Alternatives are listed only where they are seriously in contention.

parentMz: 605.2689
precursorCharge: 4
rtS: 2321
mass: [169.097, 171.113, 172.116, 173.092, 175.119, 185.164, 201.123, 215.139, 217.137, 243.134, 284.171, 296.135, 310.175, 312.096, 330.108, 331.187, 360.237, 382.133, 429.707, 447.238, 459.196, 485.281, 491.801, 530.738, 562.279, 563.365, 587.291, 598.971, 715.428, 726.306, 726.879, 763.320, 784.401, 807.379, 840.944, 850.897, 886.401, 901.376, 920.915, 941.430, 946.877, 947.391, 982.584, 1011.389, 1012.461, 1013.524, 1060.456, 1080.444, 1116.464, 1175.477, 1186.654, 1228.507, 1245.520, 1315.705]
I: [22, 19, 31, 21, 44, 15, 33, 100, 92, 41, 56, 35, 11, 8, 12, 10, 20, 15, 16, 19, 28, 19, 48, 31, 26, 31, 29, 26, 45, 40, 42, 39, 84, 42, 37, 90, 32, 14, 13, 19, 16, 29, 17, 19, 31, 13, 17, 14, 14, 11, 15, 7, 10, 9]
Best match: LEDDRAWQGTADGGMMERDHK
Reliability: 0.90
Chemical formula: C98H152N32O36S2 | Monoisotopic mass: 2417.0488 Da | Error: -1.0 ppm | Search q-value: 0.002 | Protein match: Scaffold attachment factor B1 (Safb, D3YXK2) | Organism: Mus musculus | Residues whose order the peaks leave open: L1-E2, D3-W7, Q8-A11, G13-D19, H20-K21
Ions assigned: a2 at 215.14, b2 at 243.13, y2 at 284.17, y9^2 at 530.74, b7 at 886.40, y9 at 1060.46, y10 at 1175.48, y11-H2O at 1228.51

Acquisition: The material is from Mus musculus. The study asks how the Xist-binding protein SPEN mediates gene silencing during X-chromosome loss of activity in mouse embryos and embryonic stem cells. Proteomics after GFP-trap pull-down from nuclear extracts was used to identify protein partners of SPEN's SPOC domain. The protease here was trypsin. How were the spectra acquired? On Q Exactive HF-X, using HCD.